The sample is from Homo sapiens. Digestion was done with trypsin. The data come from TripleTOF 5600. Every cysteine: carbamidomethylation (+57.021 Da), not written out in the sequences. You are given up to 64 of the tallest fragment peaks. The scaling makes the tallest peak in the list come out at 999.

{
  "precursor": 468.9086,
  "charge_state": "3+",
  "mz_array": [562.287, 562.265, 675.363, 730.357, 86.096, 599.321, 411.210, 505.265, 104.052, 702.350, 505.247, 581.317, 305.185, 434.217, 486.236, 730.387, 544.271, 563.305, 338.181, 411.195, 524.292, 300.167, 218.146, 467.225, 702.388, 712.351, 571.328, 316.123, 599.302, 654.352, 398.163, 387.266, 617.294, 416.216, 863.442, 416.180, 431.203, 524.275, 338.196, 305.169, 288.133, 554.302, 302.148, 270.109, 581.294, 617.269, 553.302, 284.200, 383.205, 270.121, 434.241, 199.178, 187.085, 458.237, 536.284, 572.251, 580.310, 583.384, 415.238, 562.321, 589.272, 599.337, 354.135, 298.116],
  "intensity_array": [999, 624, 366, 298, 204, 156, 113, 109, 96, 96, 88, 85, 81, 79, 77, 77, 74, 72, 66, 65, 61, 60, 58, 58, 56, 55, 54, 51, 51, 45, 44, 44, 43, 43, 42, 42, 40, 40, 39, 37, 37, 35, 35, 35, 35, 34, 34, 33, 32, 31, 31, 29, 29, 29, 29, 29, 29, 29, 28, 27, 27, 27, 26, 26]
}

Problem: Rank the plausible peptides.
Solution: EWLLGMLGAESAK
Assignment confidence: confident
Competing matches: n/a

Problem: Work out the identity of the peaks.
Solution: Imm-L/I = 86.096, Imm-M = 104.052, y(2) = 218.146, a(2) = 288.133, b(2)-18 = 298.116, y(3) = 305.185, y(7)(2+) = 338.181, b(3)-18 = 411.210, int LLGM = 415.238, y(4)-18 = 416.216, y(4) = 434.217, y(5) = 505.265, b(4)-18 = 524.292, y(6)-18 = 544.271, y(6) = 562.287, a(5) = 571.328, b(5)-18 = 581.317, b(5) = 599.321, y(7) = 675.363, b(6)-18 = 712.351, b(6) = 730.357, y(9) = 863.442

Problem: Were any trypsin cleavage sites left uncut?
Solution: Zero.

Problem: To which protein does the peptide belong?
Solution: DNA topoisomerase 2-alpha (TOP2A, P11388), residues 1035 to 1047.